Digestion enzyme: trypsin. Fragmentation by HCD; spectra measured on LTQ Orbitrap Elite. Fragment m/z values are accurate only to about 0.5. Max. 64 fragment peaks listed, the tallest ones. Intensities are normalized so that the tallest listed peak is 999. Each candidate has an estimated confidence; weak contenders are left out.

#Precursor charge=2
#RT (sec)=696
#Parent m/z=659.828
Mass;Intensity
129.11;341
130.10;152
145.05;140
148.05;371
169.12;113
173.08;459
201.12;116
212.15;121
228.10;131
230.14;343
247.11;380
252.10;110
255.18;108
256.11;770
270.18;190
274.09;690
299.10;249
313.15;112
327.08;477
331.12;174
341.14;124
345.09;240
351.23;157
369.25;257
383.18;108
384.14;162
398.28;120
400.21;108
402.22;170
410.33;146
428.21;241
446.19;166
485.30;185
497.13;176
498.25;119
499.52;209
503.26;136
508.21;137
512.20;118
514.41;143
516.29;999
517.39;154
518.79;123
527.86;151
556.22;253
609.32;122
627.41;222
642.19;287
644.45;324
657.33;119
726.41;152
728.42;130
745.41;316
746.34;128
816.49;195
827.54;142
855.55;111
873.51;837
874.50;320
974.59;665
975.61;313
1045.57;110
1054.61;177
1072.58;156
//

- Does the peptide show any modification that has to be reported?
  No, none.

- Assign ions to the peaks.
  145.05 [a2] | 148.05 [y1] | 173.08 [b2] | 247.11 [y2] | 256.11 [b3-H2O] | 274.09 [b3] | 327.08 [b4-H2O] | 345.09 [b4] | 402.22 [y4-NH3 or b9(2+)] | 428.21 [b5-H2O] | 446.19 [b5] | 485.30 [b6-H2O] | 503.26 [b6] | 516.29 [y5] | 517.39 [y5 M+1] | 556.22 [b7-H2O] | 644.45 [y6] | 657.33 [b8-H2O] | 728.42 [y7-NH3] | 745.41 [y7] | 746.34 [y7 M+1] | 816.49 [y8] | 873.51 [y9] | 874.50 [y9 M+1] | 974.59 [y10] | 975.61 [y10 M+1] | 1045.57 [y11] | 1054.61 [b12-H2O] | 1072.58 [b12]

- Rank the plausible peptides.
  GDTATGATKPATVE, almost certain, 99%